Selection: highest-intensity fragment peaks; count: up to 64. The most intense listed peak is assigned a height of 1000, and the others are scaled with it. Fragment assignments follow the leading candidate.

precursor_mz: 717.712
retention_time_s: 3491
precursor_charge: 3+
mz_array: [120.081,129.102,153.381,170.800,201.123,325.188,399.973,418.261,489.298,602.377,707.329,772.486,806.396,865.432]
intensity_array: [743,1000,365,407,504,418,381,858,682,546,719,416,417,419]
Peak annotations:
  129.102 y1-H2O
  201.123 y4-NH3^2+
  418.261 y4
  489.298 y5
  602.377 y6
  707.329 b7
  772.486 y8
  806.396 b8
Peptide call: KATYAGDVTDIDEGILAGTLK
Certainty: 90%
Alternatives: none close
Formula: C94H155N23O34; Theoretical neutral mass: 2150.1107 Da; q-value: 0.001; Termini: one end was not made by the enzyme; Order taken from the database: K1-D7, T9-E13, G14-I15, G18-K21

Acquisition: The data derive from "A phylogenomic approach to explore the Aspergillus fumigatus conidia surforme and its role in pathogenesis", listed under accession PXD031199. Sample details: material: conidial surface peptides (trypsin shaving); medium: potato dextrose agar. The digestion used trypsin. The mass spectrometer used for acquisition was Q Exactive HF.